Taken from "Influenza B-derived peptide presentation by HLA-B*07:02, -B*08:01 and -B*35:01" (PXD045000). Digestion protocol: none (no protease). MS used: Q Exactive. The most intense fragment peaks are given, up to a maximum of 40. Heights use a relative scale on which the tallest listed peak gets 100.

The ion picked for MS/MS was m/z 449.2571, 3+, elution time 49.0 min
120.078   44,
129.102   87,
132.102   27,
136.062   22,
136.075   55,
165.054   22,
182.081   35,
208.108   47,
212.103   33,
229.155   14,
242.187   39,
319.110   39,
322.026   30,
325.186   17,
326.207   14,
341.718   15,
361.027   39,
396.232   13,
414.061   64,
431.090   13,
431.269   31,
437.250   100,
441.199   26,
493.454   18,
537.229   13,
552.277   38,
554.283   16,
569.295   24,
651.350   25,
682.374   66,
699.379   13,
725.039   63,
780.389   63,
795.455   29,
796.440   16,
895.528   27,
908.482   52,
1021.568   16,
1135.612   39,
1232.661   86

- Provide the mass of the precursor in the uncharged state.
  1344.749 Da, i.e. (m/z − 1.00728) × 3.

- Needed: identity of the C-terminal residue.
  Tyrosine, symbol Y.

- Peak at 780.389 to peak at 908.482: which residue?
  Observed 128.093, residue mass 128.095, matched to lysine (K).

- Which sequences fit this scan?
    LPNLKEVDVRY [confident, 99%]

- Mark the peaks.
  imm. Y (136.075), y1 (182.081), b3 (325.186), y3 (437.250), y4 (552.277), y5 (651.350), y6 (780.389), y7 (908.482), y8 (1021.568), y9 (1135.612), y10 (1232.661)

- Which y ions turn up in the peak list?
  y1, y3, y4, y5, y6, y7, y8, y9 and y10.

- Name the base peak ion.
  What appears at m/z 437.250 is y3, namely the last 3 residues (VRY), charge 1+.

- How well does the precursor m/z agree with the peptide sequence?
  Theoretical m/z = 449.2540, thus error = +6.9 ppm.